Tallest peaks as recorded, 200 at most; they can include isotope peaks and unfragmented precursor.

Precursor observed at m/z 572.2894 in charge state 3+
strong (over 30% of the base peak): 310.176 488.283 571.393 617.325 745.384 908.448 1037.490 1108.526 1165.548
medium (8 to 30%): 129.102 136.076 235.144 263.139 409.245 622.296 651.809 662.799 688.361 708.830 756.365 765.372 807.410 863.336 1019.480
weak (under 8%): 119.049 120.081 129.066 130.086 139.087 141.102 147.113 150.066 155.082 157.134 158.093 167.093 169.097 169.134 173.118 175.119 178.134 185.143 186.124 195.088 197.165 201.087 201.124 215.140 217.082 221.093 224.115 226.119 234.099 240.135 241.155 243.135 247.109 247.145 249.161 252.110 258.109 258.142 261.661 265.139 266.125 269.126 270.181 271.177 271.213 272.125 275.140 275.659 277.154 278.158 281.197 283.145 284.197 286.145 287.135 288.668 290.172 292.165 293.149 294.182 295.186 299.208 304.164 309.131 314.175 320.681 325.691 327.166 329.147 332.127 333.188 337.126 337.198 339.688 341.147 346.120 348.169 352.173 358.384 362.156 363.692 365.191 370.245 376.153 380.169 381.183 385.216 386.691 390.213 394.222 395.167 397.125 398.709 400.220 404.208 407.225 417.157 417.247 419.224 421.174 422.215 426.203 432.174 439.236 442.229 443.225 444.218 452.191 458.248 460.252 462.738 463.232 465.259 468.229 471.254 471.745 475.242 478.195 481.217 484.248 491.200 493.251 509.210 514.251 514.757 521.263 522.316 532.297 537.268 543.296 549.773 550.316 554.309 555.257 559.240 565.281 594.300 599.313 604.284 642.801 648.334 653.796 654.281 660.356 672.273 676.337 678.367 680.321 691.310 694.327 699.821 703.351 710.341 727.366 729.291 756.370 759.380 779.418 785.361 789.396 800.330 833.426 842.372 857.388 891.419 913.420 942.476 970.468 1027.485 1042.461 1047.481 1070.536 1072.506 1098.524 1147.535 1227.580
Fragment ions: 175.119 y1 +R, 304.164 y2 +E, 417.247 y3 +L, 488.283 y4 +A, 617.325 y5 +E, 688.361 y6 +A, 745.384 y7 +G, 908.448 y8 +Y, 1037.490 y9 +E, 1108.526 y10 +A, 1165.548 y11 +G, 651.809 y12++ +H, 680.321 y13++ +G, 708.830 y14++ +G, 765.372 y15++ +I, 186.124 b2 +GK, 299.208 b3 +I, 550.316 b6 +GGH, 275.659 b6++, 678.367 b8 +GA, 339.688 b8++, 807.410 b9 +E, 404.208 b9++, 970.468 b10 +Y, 1027.485 b11 +G, 514.251 b11++, 1098.524 b12 +A, 549.773 b12++, 1227.580 b13 +E, 158.093 y1-NH3, 287.135 y2-NH3, 400.220 y3-NH3, 471.254 y4-NH3, 599.313 y5-H2O, 727.366 y7-H2O, 891.419 y8-NH3, 1019.480 y9-H2O, 1147.535 y11-H2O, 642.801 y12-H2O++, 699.821 y14-H2O++, 756.365 y15-H2O++, 169.097 b2-NH3, 281.197 b3-H2O, 141.102 b3-H2O++, 532.297 b6-H2O, 660.356 b8-H2O, 789.396 b9-H2O, 271.213 a3, 522.316 a6, 779.418 a9, 942.476 a10, 1070.536 a12, 129.066 GA internal, 167.093 GH-CO internal, 195.088 GH internal, 201.087 AE internal, 215.140 LE-CO internal, 221.093 YG internal, 243.135 LE internal, 252.110 GGH internal, 258.109 GAE internal, 266.125 HGA internal, 272.125 AEA internal, 309.131 GGHG internal, 329.147 GAEA internal, 365.191 IGGH internal, 395.167 HGAE internal, 421.174 GAEY internal, 136.076 imm Y
Candidate peptides: {"GKIGGHGAEYGAEALER": "secure, 99%"}
PTMs: none
Formula: C73H115N23O25
Precursor mass error: +1.7 ppm
Explained intensity: 65%
Bonds covered: 15 of 16
Termini: one end was not made by the enzyme

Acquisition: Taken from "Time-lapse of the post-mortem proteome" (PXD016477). The biological source of the sample is Mus musculus. This study follows the proteome of the mouse mandible (dentary) through post-mortem time to see which cellular pathways persist or change after death. Dentaries from adult male mice kept at 21 °C after death were collected at 1, 3, 6, 24, 96, 168 and 720 h post-mortem, with three or four dentaries per time point, and compared by label-free spectral counting. Sample details: strain: CBB6F1; material: mandible (dentary); genotype: wild type; treatment: post-mortem at 21 °C; time: 24 h post-mortem. Cleaved with trypsin. Spectra were acquired on Q Exactive.